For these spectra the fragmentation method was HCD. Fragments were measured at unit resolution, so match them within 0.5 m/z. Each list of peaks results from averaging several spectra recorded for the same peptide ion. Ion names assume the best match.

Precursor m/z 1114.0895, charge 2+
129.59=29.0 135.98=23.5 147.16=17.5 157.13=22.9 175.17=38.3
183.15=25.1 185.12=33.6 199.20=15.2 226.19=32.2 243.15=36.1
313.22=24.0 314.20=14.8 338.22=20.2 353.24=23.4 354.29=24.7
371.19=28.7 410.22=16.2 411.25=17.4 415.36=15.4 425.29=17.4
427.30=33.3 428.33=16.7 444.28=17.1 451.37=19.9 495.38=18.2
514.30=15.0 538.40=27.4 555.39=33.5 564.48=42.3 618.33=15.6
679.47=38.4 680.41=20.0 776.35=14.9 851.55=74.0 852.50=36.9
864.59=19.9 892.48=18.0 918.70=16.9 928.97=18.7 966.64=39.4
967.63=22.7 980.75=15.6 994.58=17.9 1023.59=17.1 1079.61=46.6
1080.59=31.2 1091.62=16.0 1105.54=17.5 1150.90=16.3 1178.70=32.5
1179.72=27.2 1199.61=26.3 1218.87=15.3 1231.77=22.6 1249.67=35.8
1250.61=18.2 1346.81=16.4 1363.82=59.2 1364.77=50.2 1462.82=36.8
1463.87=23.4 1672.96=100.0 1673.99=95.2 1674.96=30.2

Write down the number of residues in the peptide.
The peptide has 20 residues.

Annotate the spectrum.
175.17 is y1 +R, 338.22 is y2 +Y, 451.37 is y3 +I, 564.48 is y4 +I, 679.47 is y5 +D, 851.55 is y7 +GD, 966.64 is y8 +D, 1079.61 is y9 +I, 1178.70 is y10 +V, 1249.67 is y11 +A, 1363.82 is y12 +N, 1462.82 is y13 +V, 1672.96 is y15 +PI, 185.12 is b2 +AL, 313.22 is b3 +Q, 427.30 is b4 +N, 555.39 is b5 +Q, 864.59 is b8 +PIV, 1231.77 is y11-H2O, 1346.81 is y12-NH3, 410.22 is b4-NH3, 538.40 is b5-NH3, 157.13 is a2 or y1-H2O, 680.41 is y5 isotope, 852.50 is y7 isotope, 967.63 is y8 isotope, 1080.59 is y9 isotope, 1179.72 is y10 isotope, 1250.61 is y11 isotope, 1364.77 is y12 isotope, 1463.87 is y13 isotope, 1673.99 is y15 isotope

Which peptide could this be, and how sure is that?
ALQNQPIVNAVIDGDDIIYR 99%

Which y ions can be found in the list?
y1, y2, y3, y4, y5, y7, y8, y9, y10, y11, y12, y13 and y15.

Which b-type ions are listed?
b2, b3, b4, b5 and b8.

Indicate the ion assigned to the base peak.
The identity of the m/z 1672.96 peak is y15: the last 15 residues (PIVNAVIDGDDIIYR), charge 1+.